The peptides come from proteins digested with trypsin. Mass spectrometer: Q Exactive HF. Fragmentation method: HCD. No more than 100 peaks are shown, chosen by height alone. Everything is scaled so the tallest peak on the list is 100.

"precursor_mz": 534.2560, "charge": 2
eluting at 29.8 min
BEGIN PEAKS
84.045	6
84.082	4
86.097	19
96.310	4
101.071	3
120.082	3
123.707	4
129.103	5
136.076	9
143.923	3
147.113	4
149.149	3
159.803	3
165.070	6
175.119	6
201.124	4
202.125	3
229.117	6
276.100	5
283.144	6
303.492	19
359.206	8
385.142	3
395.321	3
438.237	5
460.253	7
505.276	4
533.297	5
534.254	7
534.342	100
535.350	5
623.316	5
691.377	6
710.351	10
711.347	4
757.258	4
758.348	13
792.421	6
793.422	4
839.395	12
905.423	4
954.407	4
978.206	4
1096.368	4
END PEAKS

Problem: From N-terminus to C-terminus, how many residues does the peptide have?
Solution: It contains 9 residues.

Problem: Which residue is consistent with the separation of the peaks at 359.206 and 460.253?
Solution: Taking the difference yields 101.047, in agreement with threonine (T), residue mass 101.048.

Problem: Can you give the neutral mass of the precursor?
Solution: Neutral mass = 2 × (m/z − 1.00728) = 1066.497 Da.

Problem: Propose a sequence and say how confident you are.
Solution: LDESYTPSR, probability 99%

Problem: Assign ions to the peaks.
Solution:
y1 175.119
y3 359.206
y4 460.253
y5 623.316
y6 710.351
y7 839.395
y8 954.407
b2 229.117
a2 201.124
prec(2+) 534.254
immonium E-H2O 84.045
immonium L/I 86.097
immonium Y 136.076

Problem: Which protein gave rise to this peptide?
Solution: Anaphase-promoting complex subunit 10 (APC10, Q9V831), residues 93 to 101.